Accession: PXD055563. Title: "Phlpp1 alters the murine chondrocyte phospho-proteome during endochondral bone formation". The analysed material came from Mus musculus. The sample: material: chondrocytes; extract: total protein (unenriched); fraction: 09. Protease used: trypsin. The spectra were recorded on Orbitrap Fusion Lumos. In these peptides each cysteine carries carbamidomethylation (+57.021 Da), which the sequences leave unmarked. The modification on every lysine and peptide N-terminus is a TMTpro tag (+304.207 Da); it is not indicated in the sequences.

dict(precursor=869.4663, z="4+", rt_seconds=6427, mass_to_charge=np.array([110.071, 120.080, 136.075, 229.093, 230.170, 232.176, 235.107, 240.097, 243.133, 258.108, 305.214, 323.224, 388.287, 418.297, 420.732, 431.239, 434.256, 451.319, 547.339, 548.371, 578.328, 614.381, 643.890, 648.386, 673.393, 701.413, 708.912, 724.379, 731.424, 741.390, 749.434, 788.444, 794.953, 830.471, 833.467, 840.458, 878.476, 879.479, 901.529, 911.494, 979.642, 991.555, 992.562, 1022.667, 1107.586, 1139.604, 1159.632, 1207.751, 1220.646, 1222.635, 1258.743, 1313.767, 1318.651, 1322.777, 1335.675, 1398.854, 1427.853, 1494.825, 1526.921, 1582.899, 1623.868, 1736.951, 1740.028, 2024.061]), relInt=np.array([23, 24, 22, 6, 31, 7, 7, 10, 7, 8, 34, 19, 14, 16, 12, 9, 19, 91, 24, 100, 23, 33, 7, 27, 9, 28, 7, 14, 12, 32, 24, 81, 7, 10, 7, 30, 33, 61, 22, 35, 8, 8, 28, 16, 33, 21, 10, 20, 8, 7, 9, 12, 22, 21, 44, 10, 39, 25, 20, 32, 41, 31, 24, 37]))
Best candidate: KIEIDN[Deamidated]GDELTADFLYDEVHPK
Confidence: 85%
Could also be: other - 15%
Mods: deamidation on N6; Bonds covered: 9 of 21; Protein's organism: Mus musculus; Measured neutral mass: 3473.836 Da; Residues the ladder does not order: K1-E3, I4-D5, G7-D8, T11-D13, F14-H20
Peak identities: 548.371 y2; 451.319 y1; 1623.868 b9; 2024.061 b13; 305.214 tag ion; 1736.951 b10; 1494.825 b8; 120.080 imm. F; 110.071 imm. H; 136.075 imm. Y; 1322.777 b6; 1207.751 b5; 979.642 b3